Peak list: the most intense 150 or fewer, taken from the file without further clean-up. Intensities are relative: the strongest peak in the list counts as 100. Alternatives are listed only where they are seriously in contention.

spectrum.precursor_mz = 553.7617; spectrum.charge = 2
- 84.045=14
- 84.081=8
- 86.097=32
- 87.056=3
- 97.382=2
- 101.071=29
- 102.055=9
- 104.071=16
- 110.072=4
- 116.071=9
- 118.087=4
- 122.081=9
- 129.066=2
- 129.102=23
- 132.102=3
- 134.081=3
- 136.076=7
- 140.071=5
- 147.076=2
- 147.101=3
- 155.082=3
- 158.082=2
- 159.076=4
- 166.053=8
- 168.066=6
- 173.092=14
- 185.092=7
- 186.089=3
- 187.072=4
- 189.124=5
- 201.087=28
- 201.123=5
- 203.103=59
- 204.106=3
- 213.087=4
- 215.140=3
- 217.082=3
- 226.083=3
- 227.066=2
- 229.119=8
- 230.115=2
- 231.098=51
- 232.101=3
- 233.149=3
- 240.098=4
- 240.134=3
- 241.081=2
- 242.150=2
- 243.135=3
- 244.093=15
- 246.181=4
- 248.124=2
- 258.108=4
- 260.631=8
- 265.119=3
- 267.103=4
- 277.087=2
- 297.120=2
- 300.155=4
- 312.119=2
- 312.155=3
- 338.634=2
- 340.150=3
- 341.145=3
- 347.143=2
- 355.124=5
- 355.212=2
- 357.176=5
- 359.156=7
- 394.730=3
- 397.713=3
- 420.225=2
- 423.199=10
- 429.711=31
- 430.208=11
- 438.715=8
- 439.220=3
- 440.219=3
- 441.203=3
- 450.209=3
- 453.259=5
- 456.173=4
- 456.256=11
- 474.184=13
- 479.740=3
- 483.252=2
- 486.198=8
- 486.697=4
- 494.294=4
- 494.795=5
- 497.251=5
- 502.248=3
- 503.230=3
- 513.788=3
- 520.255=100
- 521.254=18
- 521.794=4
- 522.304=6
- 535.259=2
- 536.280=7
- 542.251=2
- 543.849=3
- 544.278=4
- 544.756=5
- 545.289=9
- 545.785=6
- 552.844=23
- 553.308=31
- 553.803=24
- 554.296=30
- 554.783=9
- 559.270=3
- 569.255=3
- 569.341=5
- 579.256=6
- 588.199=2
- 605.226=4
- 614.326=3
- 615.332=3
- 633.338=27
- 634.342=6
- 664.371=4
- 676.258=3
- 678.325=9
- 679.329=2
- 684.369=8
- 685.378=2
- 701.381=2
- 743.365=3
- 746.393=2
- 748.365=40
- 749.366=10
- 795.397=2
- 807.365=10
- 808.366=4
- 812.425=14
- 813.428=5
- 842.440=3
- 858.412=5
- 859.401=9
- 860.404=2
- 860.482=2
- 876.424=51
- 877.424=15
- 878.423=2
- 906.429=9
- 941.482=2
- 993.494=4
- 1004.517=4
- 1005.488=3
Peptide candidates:
1. TEQDLPRTM(+15.99): high
PTMs: oxidation on M9; Formula: C44H75N13O18S; Theoretical neutral mass: 1105.5074 Da; Mass error: +1.3 ppm; Bond coverage: 7 of 8; Observed mass: 1105.509 Da
Peak assignments: 166.053 is y1 | 267.103 is y2 | 423.199 is y3 | 520.255 is y4 | 260.631 is y4(2+) | 633.338 is y5 | 748.365 is y6 | 876.424 is y7 | 438.715 is y7(2+) | 231.098 is b2 | 359.156 is b3 | 474.184 is b4 | 456.256 is y4-CH4SO | 502.248 is y4-H2O | 569.341 is y5-CH4SO | 684.369 is y6-CH4SO | 812.425 is y7-CH4SO | 858.412 is y7-H2O | 859.401 is y7-NH3 | 429.711 is y7-H2O(2+) | 213.087 is b2-H2O | 341.145 is b3-H2O | 456.173 is b4-H2O | 569.255 is b5-H2O | 203.103 is a2 | 544.756 is prec-H2O(2+) | 201.123 is int DL-CO | 229.119 is int DL | 230.115 is int EQ-CO | 240.098 is int EQ-H2O | 244.093 is int QD | 258.108 is int EQ | 355.212 is int PRT | 357.176 is int QDL | 84.045 is E-H2O immonium | 86.097 is L/I immonium | 101.071 is Q immonium | 102.055 is E immonium | 204.106 is a2+i | 232.101 is b2+i | 439.220 is y7(2+)+i | 521.254 is y4+i | 634.342 is y5+i | 685.378 is y6-CH4SO+i | 749.366 is y6+i | 813.428 is y7-CH4SO+i | 860.404 is y7-NH3+i | 877.424 is y7+i | 878.423 is y7+2i

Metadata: Sample species: Homo sapiens. Experimental condition: strain: HMy2.C1R transfected with HLA-B*40:02; material: B lymphoblastoid cells; extract: HLA class I-bound peptides (W6/32 immunoaffinity, acid elution). Protease: none. The spectra come from Q Exactive, and fragmentation was by HCD.